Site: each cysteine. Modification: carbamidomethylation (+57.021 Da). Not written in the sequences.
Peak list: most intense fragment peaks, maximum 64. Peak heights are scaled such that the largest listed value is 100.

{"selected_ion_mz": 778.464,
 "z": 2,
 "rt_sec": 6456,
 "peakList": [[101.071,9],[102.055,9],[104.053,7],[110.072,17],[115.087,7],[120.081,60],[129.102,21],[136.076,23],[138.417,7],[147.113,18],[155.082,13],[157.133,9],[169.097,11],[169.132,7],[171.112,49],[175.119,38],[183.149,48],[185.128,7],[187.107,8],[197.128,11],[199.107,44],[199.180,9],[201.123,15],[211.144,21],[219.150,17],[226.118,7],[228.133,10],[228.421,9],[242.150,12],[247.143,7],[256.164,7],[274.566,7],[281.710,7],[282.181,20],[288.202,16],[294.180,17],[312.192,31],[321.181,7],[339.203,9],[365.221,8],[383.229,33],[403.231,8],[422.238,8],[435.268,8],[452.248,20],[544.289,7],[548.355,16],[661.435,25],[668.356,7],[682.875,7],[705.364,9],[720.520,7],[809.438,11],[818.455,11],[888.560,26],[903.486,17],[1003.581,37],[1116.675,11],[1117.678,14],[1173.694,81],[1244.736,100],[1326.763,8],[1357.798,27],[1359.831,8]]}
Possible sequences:
- TPIAGLDNIILFLR | near certain, 99%
Modifications: none | Matched intensity: 68% | From protein: LIM and calponin homology domains-containing protein 1 (LIMCH1, Q9UPQ0) | Residues whose order the peaks leave open: T1-P2, N8-I9
Annotation:
mz,ion
120.081,immonium F
157.133,int IA-CO
171.112,a(2)
175.119,y(1)
183.149,int PI-CO
185.128,int IA
199.107,b(2)
211.144,int PI
228.133,int NI
242.150,int IAG
282.181,int PIA
288.202,y(2)
294.180,b(3)-H2O
312.192,b(3)
339.203,int PIAG
365.221,b(4)-H2O
383.229,b(4)
422.238,b(5)-H2O
435.268,y(3)
548.355,y(4)
661.435,y(5)
668.356,b(7)
888.560,y(7)
1003.581,y(8)
1116.675,y(9)
1117.678,y(9) 13C
1173.694,y(10)
1244.736,y(11)
1357.798,y(12)

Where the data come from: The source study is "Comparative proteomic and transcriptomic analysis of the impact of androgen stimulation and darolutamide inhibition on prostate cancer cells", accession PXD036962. Sampled organism(s): Homo sapiens. Conditions of this sample: strain: VCaP; material: prostate cancer cell line. Protease used: trypsin. For these measurements the instrument was Q Exactive Plus and fragmentation was done by HCD.